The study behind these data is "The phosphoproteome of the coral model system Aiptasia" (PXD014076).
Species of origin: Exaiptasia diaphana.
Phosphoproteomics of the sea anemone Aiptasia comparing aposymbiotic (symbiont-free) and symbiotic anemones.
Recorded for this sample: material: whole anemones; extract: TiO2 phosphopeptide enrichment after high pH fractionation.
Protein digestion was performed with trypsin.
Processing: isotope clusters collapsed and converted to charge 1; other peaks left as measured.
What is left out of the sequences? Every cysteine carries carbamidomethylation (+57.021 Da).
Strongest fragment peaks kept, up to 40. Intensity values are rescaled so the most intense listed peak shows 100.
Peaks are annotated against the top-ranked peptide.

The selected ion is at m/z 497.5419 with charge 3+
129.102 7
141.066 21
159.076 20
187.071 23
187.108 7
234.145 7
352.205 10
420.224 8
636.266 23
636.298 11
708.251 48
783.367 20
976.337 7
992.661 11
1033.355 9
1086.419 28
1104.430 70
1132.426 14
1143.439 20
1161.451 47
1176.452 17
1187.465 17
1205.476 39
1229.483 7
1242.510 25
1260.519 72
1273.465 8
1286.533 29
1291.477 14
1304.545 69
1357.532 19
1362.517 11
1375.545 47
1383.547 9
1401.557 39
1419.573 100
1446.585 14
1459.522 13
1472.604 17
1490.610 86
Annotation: -
Likeliest peptide: none found
Measured neutral mass: 1489.604 Da